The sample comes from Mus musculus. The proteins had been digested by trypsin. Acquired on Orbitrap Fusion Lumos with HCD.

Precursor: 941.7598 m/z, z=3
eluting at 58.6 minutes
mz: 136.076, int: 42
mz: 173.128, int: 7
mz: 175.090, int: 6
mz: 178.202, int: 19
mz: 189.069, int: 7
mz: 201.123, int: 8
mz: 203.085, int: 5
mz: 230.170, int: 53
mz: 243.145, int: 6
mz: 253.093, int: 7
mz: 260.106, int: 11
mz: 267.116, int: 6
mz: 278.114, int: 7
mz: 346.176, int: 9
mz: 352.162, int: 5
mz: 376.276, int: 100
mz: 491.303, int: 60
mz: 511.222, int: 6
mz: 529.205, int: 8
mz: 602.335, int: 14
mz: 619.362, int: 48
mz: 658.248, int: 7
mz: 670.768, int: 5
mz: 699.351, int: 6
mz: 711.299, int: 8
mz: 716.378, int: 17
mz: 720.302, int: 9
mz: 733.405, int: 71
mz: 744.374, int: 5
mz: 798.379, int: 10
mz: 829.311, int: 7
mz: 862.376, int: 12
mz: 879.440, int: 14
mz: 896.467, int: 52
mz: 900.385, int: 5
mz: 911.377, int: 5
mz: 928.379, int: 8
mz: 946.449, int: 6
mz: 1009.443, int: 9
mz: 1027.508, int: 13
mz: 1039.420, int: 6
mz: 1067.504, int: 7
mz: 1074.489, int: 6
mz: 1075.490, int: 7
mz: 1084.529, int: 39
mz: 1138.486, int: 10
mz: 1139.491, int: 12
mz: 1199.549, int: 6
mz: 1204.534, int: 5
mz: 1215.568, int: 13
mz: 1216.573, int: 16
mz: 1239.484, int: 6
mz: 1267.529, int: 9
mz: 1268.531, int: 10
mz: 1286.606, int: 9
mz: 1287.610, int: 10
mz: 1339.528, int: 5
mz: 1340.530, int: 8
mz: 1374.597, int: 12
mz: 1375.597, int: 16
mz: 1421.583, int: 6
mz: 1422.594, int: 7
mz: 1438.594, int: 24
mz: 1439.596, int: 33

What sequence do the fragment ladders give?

The neutral mass calculated from the precursor m/z 941.7598 and charge 3+ is 2822.258 Da.

y ladder, starting at 19.018 for water plus a proton, read from the C-terminus:
y1 376.276: +357.258 = K(+229.16)
y2 491.303: +115.027 = D
y3 619.362: +128.059 = Q
y4 733.405: +114.043 = N
y5 896.467: +163.062 = Y
y6 1027.508: +131.041 = M
y7 1084.529: +57.021 = G
y8 1215.568: +131.039 = M
y9 1286.606: +71.038 = A
Going from the last y ion to the whole peptide (MH+): 1536.66 = residues left unassigned

b series, N-terminal end first, starting from the mass of a proton (1.007):
b2 201.123: +200.116 = a gap consistent with L/I + S, or T + V
b4 511.222: +310.099 = a gap consistent with M(+15.99) + Y
b? 862.376: +351.154 = residues left unassigned
b? 1009.443: +147.067 = F
b? 1138.486: +129.043 = E
b? 1267.529: +129.043 = E
b? 1438.594: +171.065 = a gap consistent with G + N

Between the cleavages of b 1438.594 and y 1286.606, by the precursor mass: 99.07 = V

Partial sequence: <200.116><310.099><351.154>FEE<171.065>VAMGMYNQDK[TMT6plex].

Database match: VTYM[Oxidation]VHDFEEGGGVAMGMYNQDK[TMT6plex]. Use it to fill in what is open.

200.116 Da is VT, whose residues add up to 200.116.
310.099 Da is YM[Oxidation], whose residues add up to 310.099.
351.154 Da is VHD, whose residues add up to 351.154.
171.065 Da is GGG, whose residues add up to 171.064.
Calculated mass 2822.255 Da; observed 2822.258 Da.

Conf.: 99%
Peak assignments: [(136.076, "imm(Y)"), (173.128, "a2"), (175.090, "internal-AM-CO"), (189.069, "internal-MG"), (201.123, "b2"), (203.085, "internal-AM"), (230.170, "tag ion"), (253.093, "internal-HD"), (260.106, "internal-AMG"), (278.114, "internal-YN"), (346.176, "b3-H2O"), (352.162, "internal-VHD"), (376.276, "y1"), (491.303, "y2"), (511.222, "b4"), (529.205, "internal-HDFE"), (602.335, "y3-NH3"), (619.362, "y3"), (716.378, "y4-NH3"), (733.405, "y4"), (798.379, "b7-CH4SO"), (862.376, "b7"), (879.440, "y5-NH3"), (896.467, "y5"), (1009.443, "b8"), (1027.508, "y6"), (1067.504, "y7-NH3"), (1074.489, "b9-CH4SO"), (1075.490, "b9-CH4SO 13C"), (1084.529, "y7"), (1138.486, "b9"), (1139.491, "b9 13C"), (1215.568, "y8"), (1216.573, "y8 13C"), (1267.529, "b10"), (1268.531, "b10 13C"), (1286.606, "y9"), (1287.610, "y9 13C"), (1374.597, "b13-CH4SO"), (1375.597, "b13-CH4SO 13C"), (1438.594, "b13"), (1439.596, "b13 13C")]